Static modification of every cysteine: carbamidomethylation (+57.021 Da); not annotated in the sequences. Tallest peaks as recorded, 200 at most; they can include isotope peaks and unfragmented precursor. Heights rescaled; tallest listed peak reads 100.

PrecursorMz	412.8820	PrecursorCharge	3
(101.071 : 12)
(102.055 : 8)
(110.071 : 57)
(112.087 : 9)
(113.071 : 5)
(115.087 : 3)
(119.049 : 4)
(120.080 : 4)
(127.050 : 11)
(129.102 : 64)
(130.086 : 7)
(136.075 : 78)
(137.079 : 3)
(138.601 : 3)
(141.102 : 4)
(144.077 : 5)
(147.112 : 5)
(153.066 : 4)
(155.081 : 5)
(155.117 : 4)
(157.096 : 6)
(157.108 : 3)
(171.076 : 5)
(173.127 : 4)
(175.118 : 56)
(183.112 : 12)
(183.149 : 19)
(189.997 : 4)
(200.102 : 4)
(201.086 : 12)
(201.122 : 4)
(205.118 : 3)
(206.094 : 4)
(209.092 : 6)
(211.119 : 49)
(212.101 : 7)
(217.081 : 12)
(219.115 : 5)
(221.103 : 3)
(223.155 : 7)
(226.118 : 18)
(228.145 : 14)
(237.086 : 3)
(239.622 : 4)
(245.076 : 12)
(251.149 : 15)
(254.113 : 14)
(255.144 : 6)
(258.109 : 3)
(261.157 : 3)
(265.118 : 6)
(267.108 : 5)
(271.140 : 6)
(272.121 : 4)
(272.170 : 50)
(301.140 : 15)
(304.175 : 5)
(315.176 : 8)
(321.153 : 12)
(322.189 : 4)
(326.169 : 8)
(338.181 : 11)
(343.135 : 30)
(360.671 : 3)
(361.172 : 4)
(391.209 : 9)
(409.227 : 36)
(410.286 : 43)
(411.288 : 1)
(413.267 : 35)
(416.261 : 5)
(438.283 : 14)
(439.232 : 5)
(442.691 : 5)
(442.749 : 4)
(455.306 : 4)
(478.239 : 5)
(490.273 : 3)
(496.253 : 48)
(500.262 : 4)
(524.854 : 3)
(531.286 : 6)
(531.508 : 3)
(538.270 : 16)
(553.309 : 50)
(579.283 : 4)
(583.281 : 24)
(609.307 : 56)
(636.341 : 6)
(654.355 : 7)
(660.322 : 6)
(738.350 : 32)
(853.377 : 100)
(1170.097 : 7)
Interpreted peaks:
175.118: y1 +R
338.181: y2 +Y
439.232: y3 +T
496.253: y4 +G
583.281: y5 +S
228.145: b2 +AR
438.283: b4 +PI
553.309: b5 +D
654.355: b6 +T
157.108: y1-H2O
321.153: y2-NH3
478.239: y4-H2O
239.622: y4-H2O++
211.119: b2-NH3
636.341: b6-H2O
410.286: a4
326.169: PID internal
112.087: imm. R-NH3
136.075: imm. Y
137.079: imm. Y 13C
411.288: a4 13C
What it could be:
* ARPIDTSGTYR	0.99
Calculated mass: 1235.6258 Da
Backbone bonds with an ion: 8 of 10
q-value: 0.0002
Protein: Tetratricopeptide repeat protein (HMPREF9195_01500, A0AA87TEJ0)
Location: 211-221
Precursor neutral mass: 1235.624 Da
Residues whose order the peaks leave open: A1-R2, P3-I4
Probably mixed in: INGVDEAEHPR (3+), giving y2 272.170, y3 409.227, y4 538.270, y5 609.307, y6 738.350, y7 853.377

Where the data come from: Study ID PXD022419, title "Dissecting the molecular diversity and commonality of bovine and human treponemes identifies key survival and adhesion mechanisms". Sample conditions: material: cell pellet. The sample was digested using trypsin. Mass spectrometer: Q Exactive.